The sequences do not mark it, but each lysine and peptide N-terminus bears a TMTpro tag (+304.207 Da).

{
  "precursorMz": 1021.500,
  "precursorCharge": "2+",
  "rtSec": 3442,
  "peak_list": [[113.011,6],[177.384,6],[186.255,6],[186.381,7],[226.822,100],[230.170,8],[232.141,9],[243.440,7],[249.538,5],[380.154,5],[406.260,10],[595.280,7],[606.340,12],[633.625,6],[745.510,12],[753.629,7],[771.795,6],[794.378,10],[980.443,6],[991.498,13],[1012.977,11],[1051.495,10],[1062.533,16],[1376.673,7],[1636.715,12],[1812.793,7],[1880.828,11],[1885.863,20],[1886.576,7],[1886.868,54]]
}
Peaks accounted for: y2 = 232.141, y5 = 595.280, y7 = 794.378, y8 = 980.443, y9 = 1051.495, y14 = 1636.715, b1 = 406.260, b3 = 606.340, b6 = 991.498, b7 = 1062.533, b9 = 1376.673, p-NH3^2+ = 1012.977
Top candidate: TAEQQEAWQAYAEGR (99%)
Modifications: only the fixed ones
Formula: C82[13C]7H133N23[15N]2O30

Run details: Enzyme: trypsin. The instrument used was Orbitrap Fusion Lumos.